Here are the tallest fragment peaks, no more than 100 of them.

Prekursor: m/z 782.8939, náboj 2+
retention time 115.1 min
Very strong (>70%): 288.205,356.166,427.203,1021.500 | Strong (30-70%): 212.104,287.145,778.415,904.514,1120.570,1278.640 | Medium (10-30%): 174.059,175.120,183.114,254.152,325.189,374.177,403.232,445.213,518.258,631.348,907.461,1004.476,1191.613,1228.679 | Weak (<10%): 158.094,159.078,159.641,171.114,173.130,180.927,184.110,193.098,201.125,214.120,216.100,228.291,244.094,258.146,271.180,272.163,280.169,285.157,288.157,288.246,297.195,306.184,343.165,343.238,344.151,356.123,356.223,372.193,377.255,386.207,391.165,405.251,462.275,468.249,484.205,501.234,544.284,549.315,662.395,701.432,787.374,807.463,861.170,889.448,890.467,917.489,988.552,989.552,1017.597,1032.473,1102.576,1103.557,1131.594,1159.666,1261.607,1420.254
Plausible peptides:
- [Acetyl]-MISAVNEFLDDLR - 0.99
Chemical formula: C68H109N17O23S; Theoretical neutral mass: 1563.7603 Da; Precursor mass error: +8.3 ppm; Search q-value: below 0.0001; Residues whose order the peaks leave open: none
Ion assignments:
y1	175.120
y2	288.205
y3	403.232
y4	518.258
y5	631.348
y6	778.415
y7	907.461
y8	1021.500
y9	1120.570
y10	1191.613
y11	1278.640
b1	174.059
b2	287.145
b3	374.177
b4	445.213
b5	544.284
b7	787.374
y1-NH3	158.094
y2-NH3	271.180
y3-NH3	386.207
y4-NH3	501.234
y7-H2O	889.448
y8-NH3	1004.476
y11-NH3	1261.607
b3-H2O	356.166
b4-H2O	427.203
int SA	159.078
int AV	171.114
int IS-CO	173.130
int IS-H2O	183.114
int IS	201.125
int VN	214.120
int NE-CO	216.100
int NE	244.094
int ISA-H2O	254.152
int SAV	258.146
int ISA	272.163
int AVN	285.157
int VNE	343.165
int SAVN	372.193
int NEF	391.165

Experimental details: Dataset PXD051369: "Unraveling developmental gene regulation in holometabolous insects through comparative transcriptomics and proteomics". Species of origin: Bombyx mori. Sample details: material: whole animal; time: egg, freshly laid (white); stage: egg. The peptides come from proteins digested with trypsin. For these measurements the instrument was Orbitrap Exploris 480 and fragmentation was done by HCD.